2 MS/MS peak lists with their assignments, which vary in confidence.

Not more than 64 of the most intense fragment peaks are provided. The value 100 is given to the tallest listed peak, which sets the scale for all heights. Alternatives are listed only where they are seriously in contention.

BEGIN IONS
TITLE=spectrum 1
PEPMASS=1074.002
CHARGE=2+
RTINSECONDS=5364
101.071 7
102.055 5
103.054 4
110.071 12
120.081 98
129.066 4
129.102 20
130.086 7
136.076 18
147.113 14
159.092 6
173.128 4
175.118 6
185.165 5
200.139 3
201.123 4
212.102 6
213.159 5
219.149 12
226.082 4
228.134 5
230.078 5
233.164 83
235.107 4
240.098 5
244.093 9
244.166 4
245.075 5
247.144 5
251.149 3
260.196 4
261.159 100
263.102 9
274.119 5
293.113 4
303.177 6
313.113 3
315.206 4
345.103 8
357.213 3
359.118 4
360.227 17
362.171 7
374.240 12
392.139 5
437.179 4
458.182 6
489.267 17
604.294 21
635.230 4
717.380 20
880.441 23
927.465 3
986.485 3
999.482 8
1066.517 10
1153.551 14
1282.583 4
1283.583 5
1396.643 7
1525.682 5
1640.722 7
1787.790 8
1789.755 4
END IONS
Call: FLVFDENESWYLDDNIK
Estimated probability: 0.99
Elemental formula: C100H139N21O32
Calculated monoisotopic mass: 2145.9895 Da
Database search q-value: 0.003
Species: Homo sapiens
Neutral mass: 2145.989 Da
Peaks accounted for:
102.055 → E immonium
120.081 → F immonium
129.102 → y(1)-H2O
130.086 → y(1)-NH3
136.076 → Y immonium
147.113 → y(1)
159.092 → W immonium
185.165 → internal-LV-CO
200.139 → internal-NI-CO
213.159 → internal-LV
219.149 → internal-VF-CO
226.082 → internal-EN-H2O
228.134 → internal-NI
230.078 → internal-DN
233.164 → a(2)
235.107 → internal-FD-CO
244.093 → internal-EN
245.075 → internal-DE
247.144 → internal-VF
260.196 → y(2)
261.159 → b(2)
263.102 → internal-FD
274.119 → internal-SW
345.103 → internal-DDN
357.213 → y(3)-NH3
359.118 → internal-DEN
360.227 → b(3)
362.171 → internal-VFD
374.240 → y(3)
437.179 → internal-SWY
489.267 → y(4)
604.294 → y(5)
717.380 → y(6)
880.441 → y(7)
1066.517 → y(8)
1153.551 → y(9)
1282.583 → y(10)
1283.583 → y(10) iso1
1396.643 → y(11)
1525.682 → y(12)
1640.722 → y(13)
1787.790 → y(14)

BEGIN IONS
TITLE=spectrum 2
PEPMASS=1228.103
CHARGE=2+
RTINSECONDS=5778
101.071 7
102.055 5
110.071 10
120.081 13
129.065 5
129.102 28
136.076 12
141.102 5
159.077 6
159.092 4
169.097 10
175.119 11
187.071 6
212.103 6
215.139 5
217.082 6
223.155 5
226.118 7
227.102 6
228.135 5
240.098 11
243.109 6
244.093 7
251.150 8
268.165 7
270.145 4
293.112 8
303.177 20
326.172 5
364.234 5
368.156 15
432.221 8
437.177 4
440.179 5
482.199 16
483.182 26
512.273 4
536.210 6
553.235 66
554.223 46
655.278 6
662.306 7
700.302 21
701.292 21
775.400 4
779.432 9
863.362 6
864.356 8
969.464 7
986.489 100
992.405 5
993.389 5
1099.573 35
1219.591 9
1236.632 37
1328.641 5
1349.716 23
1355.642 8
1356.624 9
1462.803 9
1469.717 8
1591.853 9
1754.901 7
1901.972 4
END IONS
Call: EQQN[Ammonia-loss]AFYEILHLPNLTEEQR
Estimated probability: 0.50
Neutral mass: 2454.191 Da
Peaks accounted for:
101.071 → Q immonium
102.055 → a(1)
110.071 → H immonium
120.081 → F immonium
136.076 → Y immonium
175.119 → y(1)
212.103 → internal-PN
215.139 → internal-LT
223.155 → internal-LH-CO
228.135 → internal-NL
240.098 → b(2)-H2O
251.150 → internal-LH
293.112 → internal-YE
303.177 → y(2)
364.234 → internal-ILH
368.156 → b(3)-H2O
432.221 → y(3)
440.179 → internal-FYE
483.182 → b(4)
536.210 → b(5)-H2O
554.223 → b(5)
662.306 → y(5)
701.292 → b(6)
775.400 → y(6)
864.356 → b(7)
969.464 → y(8)-NH3
986.489 → y(8)
993.389 → b(8)
1099.573 → y(9)
1219.591 → p-NH3++
1236.632 → y(10)
1349.716 → y(11)
1356.624 → b(11)
1462.803 → y(12)
1469.717 → b(12)
1591.853 → y(13)
1754.901 → y(14)
1901.972 → y(15)

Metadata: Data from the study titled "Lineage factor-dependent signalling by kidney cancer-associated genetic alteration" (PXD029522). Organism(s): Homo sapiens. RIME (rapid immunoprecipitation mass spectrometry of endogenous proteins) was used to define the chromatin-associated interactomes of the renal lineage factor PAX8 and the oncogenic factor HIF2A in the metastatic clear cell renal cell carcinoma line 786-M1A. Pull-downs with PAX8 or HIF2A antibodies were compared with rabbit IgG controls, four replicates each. Experimental condition: material: cells; health: clear cell renal cell carcinoma; treatment: rabbit IgG control pull-down. Proteins were proteolysed with trypsin. How were the spectra acquired? On Q Exactive, using HCD.